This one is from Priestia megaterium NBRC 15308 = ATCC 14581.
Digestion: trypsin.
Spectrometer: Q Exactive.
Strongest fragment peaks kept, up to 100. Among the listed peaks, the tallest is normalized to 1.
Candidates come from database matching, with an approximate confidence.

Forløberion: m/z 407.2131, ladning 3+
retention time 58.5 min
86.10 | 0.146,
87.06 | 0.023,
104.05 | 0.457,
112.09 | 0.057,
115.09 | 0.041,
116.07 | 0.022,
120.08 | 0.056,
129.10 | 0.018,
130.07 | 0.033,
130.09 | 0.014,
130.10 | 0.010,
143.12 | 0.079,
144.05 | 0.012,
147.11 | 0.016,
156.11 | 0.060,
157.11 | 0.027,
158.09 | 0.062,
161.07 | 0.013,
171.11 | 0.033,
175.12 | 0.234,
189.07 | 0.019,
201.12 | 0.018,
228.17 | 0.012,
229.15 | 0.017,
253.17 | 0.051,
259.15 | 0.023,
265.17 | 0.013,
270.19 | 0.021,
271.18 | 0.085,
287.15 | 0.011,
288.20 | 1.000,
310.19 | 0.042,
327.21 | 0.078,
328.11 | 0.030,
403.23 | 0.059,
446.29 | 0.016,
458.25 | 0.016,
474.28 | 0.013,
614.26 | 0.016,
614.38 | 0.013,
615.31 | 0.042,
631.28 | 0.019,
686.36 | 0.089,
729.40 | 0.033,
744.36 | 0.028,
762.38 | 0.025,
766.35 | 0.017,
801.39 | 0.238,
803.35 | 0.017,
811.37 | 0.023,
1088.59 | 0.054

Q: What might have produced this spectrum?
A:
1. MGIRFPDDLR (high, 99%)

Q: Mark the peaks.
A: 86.10 -> immonium L/I | 104.05 -> immonium M | 112.09 -> immonium R-17 | 120.08 -> immonium F | 143.12 -> int. GI-28 | 157.11 -> y1-18 | 158.09 -> y1-17 | 161.07 -> a2 | 171.11 -> int. GI | 175.12 -> y1 | 189.07 -> b2 | 270.19 -> y2-18 | 271.18 -> y2-17 | 288.20 -> y2 | 327.21 -> int. GIR | 328.11 -> int. PDD | 403.23 -> y3 | 458.25 -> b4 | 474.28 -> int. GIRF | 615.31 -> y5 | 744.36 -> y6-18 | 762.38 -> y6 | 1088.59 -> y9